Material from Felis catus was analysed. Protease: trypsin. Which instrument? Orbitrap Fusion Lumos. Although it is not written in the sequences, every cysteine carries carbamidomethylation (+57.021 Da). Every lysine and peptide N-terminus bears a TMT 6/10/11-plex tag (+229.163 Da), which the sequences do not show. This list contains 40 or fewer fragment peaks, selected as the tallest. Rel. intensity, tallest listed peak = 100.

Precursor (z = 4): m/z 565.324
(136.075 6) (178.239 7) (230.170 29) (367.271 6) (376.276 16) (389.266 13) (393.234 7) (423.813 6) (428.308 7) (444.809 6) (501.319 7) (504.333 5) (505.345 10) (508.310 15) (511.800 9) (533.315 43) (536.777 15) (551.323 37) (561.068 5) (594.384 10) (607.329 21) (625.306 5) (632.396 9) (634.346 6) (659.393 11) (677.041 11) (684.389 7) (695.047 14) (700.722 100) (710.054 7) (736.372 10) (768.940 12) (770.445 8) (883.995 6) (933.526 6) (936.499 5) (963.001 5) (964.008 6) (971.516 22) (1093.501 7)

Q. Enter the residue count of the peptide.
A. The peptide has 12 residues.

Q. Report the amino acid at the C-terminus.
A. It is lysine (K).

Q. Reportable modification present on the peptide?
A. The answer is no.

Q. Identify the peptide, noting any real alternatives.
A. {"YVDENQDRYIKK": 0.99}

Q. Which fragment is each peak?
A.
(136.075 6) [imm Y] (178.239 7) [n/a] (230.170 29) [intact tag] (367.271 6) [y2(2+)] (376.276 16) [y1] (389.266 13) [y5(3+)] (393.234 7) [b1] (423.813 6) [y3(2+)] (428.308 7) [n/a] (444.809 6) [n/a] (501.319 7) [n/a] (504.333 5) [n/a] (505.345 10) [y4(2+)] (508.310 15) [y8(3+)] (511.800 9) [n/a] (533.315 43) [n/a] (536.777 15) [n/a] (551.323 37) [y9(3+)] (561.068 5) [prec-17(4+)] (594.384 10) [n/a] (607.329 21) [b3] (625.306 5) [b8(2+)] (632.396 9) [y6-17(2+)] (634.346 6) [n/a] (659.393 11) [n/a] (677.041 11) [n/a] (684.389 7) [n/a] (695.047 14) [n/a] (700.722 100) [n/a] (710.054 7) [n/a] (736.372 10) [b4] (768.940 12) [n/a] (770.445 8) [n/a] (883.995 6) [y10(2+)] (933.526 6) [y11(2+)] (936.499 5) [n/a] (963.001 5) [n/a] (964.008 6) [n/a] (971.516 22) [n/a] (1093.501 7) [b7]